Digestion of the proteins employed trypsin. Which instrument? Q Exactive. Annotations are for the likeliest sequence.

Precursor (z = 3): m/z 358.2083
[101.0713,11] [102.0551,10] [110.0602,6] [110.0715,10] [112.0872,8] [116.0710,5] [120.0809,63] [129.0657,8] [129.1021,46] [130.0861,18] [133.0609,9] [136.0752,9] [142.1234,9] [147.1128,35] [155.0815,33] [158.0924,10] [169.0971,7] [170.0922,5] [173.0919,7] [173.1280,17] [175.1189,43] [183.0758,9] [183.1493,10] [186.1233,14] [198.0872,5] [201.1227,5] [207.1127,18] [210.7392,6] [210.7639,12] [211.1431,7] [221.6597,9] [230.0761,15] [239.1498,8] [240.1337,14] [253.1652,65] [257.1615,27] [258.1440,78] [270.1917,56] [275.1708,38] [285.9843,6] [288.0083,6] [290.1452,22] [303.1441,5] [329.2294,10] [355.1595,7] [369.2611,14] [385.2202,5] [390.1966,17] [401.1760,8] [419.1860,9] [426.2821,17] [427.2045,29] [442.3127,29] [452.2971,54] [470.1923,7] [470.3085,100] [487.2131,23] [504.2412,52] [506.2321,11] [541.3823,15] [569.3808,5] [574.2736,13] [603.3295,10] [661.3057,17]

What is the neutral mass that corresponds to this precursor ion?
The m/z less the proton mass (1.00728), all multiplied by 3, is 1071.603 Da.

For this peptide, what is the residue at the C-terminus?
The residue is lysine (K).

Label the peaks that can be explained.
b4	470.3085
y2-NH3	258.1440
b2-NH3	253.1652
b2	270.1917
b4-H2O	452.2971
y4	504.2412
y1-H2O	129.1021
y2	275.1708
y1	147.1128
a4	442.3127
y2-H2O	257.1615
y4-NH3	487.2131
y1-NH3	130.0861
internal VT-CO	173.1280
y3	390.1966
a5	541.3823
internal ND	230.0761
b3	369.2611
immonium Q	101.0713
immonium R-NH3	112.0872
internal VT	201.1227
b5	569.3808

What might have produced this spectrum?
1. LRVTVNDQK, very high, 99%

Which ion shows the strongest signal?
The m/z 470.3085 peak is b4, meaning the first 4 residues (LRVT), charge 1+.

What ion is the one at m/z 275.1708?
Peak m/z 275.1708 -> y2: the last 2 residues (QK), charge 1+.

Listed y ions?
y1, y2, y3 and y4.

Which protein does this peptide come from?
PTS system glucose-specific EIICBA component (ptsG, P20166), residues 465 to 473.